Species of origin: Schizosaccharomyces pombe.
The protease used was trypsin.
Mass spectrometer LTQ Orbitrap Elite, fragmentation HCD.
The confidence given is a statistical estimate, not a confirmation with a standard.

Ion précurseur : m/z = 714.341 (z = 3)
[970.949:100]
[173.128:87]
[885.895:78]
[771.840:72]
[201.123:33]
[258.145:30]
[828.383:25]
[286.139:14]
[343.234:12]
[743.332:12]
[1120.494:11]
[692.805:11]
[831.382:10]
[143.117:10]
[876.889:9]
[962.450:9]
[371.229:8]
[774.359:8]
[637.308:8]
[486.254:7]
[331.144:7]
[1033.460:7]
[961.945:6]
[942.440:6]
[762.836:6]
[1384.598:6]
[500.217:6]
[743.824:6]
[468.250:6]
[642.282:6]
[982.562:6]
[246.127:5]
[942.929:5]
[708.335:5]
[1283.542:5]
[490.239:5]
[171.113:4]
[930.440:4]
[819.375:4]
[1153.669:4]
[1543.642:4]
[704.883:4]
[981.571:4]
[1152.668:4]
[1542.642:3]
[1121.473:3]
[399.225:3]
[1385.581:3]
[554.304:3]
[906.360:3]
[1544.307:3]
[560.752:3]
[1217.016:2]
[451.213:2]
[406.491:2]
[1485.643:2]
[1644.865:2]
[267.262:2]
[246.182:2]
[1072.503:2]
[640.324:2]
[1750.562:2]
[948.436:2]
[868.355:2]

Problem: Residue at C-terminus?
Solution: R, arginine.

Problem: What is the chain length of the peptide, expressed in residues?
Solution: The peptide has 20 residues.

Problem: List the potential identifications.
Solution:
  SIGIDLGTTYSCVGHFSNNR - 99%

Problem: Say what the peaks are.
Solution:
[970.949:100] [y18^2]
[173.128:87] [a2]
[885.895:78] [y16^2]
[771.840:72] [y14^2]
[201.123:33] [b2]
[258.145:30] [b3]
[828.383:25] [y15^2]
[286.139:14] [GID internal]
[343.234:12] [a4]
[743.332:12] [y13^2]
[1120.494:11] [y10]
[692.805:11] [y12^2]
[831.382:10] [y7]
[143.117:10] [IG-CO internal]
[876.889:9] [y16-H2O^2]
[962.450:9] [y18-NH3^2]
[371.229:8] [b4]
[774.359:8] [y6]
[637.308:8] [y5]
[486.254:7] [b5]
[331.144:7] [none]
[1033.460:7] [y9]
[961.945:6] [y18-H2O^2]
[942.440:6] [y17^2]
[762.836:6] [y14-H2O^2]
[1384.598:6] [y12]
[500.217:6] [none]
[743.824:6] [none]
[468.250:6] [b5-H2O]
[642.282:6] [y11^2]
[982.562:6] [none]
[246.127:5] [none]
[942.929:5] [none]
[708.335:5] [precursor-H2O^3]
[1283.542:5] [y11]
[490.239:5] [y4]
[171.113:4] [IG internal]
[930.440:4] [y8]
[819.375:4] [y15-H2O^2]
[1153.669:4] [none]
[1543.642:4] [none]
[704.883:4] [none]
[981.571:4] [none]
[1152.668:4] [none]
[1542.642:3] [none]
[1121.473:3] [none]
[399.225:3] [IGID internal]
[1385.581:3] [none]
[554.304:3] [none]
[906.360:3] [none]
[1544.307:3] [none]
[560.752:3] [y10^2]
[1217.016:2] [none]
[451.213:2] [none]
[406.491:2] [none]
[1485.643:2] [y13]
[1644.865:2] [none]
[267.262:2] [none]
[246.182:2] [none]
[1072.503:2] [none]
[640.324:2] [none]
[1750.562:2] [none]
[948.436:2] [none]
[868.355:2] [none]

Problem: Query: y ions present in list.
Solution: y4, y5, y6, y7, y8, y9, y10, y11, y12, y13, y14, y15, y16, y17 and y18.

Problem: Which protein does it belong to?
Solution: Probable heat shock protein ssa1 (ssa1, Q10265), residues 4 to 23 (shared; other genes: 1).

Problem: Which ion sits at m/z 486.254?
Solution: The identity of the m/z 486.254 peak is b5: the first 5 residues (SIGID), charge 1+.